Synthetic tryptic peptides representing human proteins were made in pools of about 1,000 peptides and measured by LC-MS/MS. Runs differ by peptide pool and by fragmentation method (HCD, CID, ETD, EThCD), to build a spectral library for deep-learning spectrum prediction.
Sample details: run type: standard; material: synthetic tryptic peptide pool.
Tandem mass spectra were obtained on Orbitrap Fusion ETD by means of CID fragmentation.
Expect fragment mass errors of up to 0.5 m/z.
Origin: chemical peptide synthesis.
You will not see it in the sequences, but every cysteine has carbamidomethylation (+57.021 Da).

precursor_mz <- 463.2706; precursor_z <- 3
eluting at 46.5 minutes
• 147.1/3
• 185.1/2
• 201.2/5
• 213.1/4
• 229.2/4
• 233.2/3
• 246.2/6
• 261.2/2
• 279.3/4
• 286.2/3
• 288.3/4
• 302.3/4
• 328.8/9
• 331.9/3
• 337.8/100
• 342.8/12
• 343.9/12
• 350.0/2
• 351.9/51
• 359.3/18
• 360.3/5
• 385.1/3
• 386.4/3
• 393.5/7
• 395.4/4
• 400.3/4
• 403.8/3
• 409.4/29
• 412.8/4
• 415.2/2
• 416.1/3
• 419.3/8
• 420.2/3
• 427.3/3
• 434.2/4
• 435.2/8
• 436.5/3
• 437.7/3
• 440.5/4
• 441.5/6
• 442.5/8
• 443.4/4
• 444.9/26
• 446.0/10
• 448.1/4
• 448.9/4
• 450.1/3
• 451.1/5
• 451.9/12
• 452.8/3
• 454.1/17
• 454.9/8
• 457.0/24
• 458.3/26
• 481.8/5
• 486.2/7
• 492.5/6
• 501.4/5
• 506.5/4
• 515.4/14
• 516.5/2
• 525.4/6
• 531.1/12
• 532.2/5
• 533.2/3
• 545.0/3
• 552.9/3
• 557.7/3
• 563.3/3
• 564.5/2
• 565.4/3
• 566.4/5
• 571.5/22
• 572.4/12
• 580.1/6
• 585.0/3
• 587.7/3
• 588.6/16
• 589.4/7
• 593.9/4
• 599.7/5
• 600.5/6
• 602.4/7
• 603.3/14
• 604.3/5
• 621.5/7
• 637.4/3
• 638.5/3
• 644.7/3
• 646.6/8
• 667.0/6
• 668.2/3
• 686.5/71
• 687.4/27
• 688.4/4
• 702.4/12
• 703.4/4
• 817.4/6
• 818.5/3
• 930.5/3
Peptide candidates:
1. SPRDFVDLVLVK: 0.99
Modified residues: none | Theoretical neutral mass: 1386.7871 Da | Mass error: +2.1 ppm | Precursor neutral mass: 1386.790 Da | Order not fixed by the main ion series: S1-P2, R3-F5
Ion assignments: 147.1: y1+ | 185.1: b2+ | 246.2: y2+ | 342.8: b6-H2O++ | 343.9: y6++ | 351.9: b6++ | 359.3: y3+ | 360.3: y3+ iso1 | 409.4: b7++ | 458.3: y4+ | 515.4: b9++ or y9-H2O++ | 571.5: y5+ | 603.3: b5+ | 604.3: b5+ iso1 | 686.5: y6+ | 687.4: y6+ iso1 | 702.4: b6+ | 703.4: b6+ iso1 | 817.4: b7+ | 818.5: b7+ iso1 | 930.5: b8+